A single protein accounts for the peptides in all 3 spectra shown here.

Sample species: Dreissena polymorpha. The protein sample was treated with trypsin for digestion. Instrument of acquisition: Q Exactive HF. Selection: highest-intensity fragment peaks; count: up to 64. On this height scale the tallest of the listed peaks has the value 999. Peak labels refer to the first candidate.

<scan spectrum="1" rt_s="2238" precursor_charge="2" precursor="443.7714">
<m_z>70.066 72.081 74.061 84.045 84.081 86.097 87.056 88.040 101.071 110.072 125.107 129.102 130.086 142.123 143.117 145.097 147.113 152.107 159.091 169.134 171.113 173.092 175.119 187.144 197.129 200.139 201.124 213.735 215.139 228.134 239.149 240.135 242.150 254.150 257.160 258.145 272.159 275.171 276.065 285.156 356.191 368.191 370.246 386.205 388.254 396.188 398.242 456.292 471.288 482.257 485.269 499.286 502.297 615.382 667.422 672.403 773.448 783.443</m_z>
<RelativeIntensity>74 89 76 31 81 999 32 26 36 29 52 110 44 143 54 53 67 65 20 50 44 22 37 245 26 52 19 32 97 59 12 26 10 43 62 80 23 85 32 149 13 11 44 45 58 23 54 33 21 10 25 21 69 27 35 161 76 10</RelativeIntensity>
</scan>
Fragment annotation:
y1 +K: 147.113
y2 +Q: 275.171
y3 +I: 388.254
y4 +N: 502.297
y5 +I: 615.382
y6 +G: 672.403
y7 +T: 773.448
b2 +LT: 215.139
b3 +G: 272.159
b5 +IN: 499.286
y1-H2O: 129.102
y1-NH3: 130.086
y2-H2O: 257.160
y2-NH3: 258.145
y3-H2O: 370.246
y4-NH3: 485.269
b2-H2O: 197.129
b3-H2O: 254.150
b5-NH3: 482.257
a2: 187.144
a5: 471.288
int GI-CO: 143.117
int GI: 171.113
int IN-CO: 200.139
int IN: 228.134
int IQ: 242.150
int GIN: 285.156
int NIQ: 356.191
int TGIN: 386.205
int GINI: 398.242
imm. T: 74.061
imm. Q-NH3: 84.045
imm. K-NH3: 84.081
imm. L/I: 86.097
imm. N: 87.056
imm. Q: 101.071
Candidates, best first: {"LTGINIQK": "secure, 99%"}

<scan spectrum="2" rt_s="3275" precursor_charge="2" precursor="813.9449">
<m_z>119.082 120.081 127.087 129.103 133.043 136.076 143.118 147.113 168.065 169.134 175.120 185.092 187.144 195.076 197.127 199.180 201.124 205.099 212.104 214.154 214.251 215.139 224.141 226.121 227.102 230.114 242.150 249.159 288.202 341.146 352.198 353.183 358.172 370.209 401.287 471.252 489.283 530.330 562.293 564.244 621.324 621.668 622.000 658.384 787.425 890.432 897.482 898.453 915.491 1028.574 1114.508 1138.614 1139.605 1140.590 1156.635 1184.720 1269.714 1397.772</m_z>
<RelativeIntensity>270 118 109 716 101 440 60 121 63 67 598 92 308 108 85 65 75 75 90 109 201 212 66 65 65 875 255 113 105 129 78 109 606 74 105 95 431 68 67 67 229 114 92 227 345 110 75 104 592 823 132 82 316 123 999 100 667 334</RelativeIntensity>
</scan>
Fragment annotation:
y1 +R: 175.120
y2 +I: 288.202
y3 +I: 401.287
y4 +E: 530.330
y5 +Q: 658.384
y6 +E: 787.425
y7 +Q: 915.491
y8 +L: 1028.574
y9 +Q: 1156.635
y10 +I: 1269.714
y11 +Q: 1397.772
b2 +TQ: 230.114
b3 +Q: 358.172
b4 +I: 471.252
y7-H2O: 897.482
y7-NH3: 898.453
y9-H2O: 1138.614
y9-NH3: 1139.605
b2-H2O: 212.104
b3-NH3: 341.146
int QI-CO: 214.154
int QI: 242.150
int QQI: 370.209
Candidates, best first: {"TQQIQLQEQEIIR": "secure, 99%"}

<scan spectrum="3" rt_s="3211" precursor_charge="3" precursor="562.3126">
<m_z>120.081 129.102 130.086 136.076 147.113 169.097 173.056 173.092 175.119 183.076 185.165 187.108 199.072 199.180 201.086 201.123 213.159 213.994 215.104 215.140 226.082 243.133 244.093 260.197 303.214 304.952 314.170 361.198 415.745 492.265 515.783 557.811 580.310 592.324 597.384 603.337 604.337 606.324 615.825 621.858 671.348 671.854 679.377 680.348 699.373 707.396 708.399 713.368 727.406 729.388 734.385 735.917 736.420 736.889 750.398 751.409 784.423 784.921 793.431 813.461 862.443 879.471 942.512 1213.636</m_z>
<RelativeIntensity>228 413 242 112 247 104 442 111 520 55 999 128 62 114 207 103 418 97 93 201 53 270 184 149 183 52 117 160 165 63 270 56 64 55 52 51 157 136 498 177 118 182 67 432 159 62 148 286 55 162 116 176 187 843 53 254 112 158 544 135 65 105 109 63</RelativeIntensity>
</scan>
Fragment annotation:
y1 +R: 175.119
y7++: 415.745
y9++ +AE: 515.783
y10++ +E: 580.310
y11++ +A: 615.825
y12++ +E: 680.348
y13++ +L: 736.889
y14++ +I: 793.431
b2 +VI: 213.159
y5-NH3: 597.384
y7-NH3: 813.461
y12-H2O++: 671.348
y14-H2O++: 784.423
y14-NH3++: 784.921
b7-H2O: 708.399
a2: 185.165
int EA-CO: 173.092
int EA-H2O: 183.076
int EA: 201.086
int LE-CO: 215.140
int LE: 243.133
int LEA: 314.170
y12-H2O++ M+1: 671.854
Candidates, best first: {"VILEAEAESEAIRVR": "secure, 99%"}

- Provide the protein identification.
  Band 7 domain-containing protein (DPMN_150656, A0A9D4FI36).

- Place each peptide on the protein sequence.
  TQQIQLQEQEIIR (263-275), VILEAEAESEAIRVR (306-320), LTGINIQK (412-419).

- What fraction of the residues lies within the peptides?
  Coverage 8% (36/428 residues).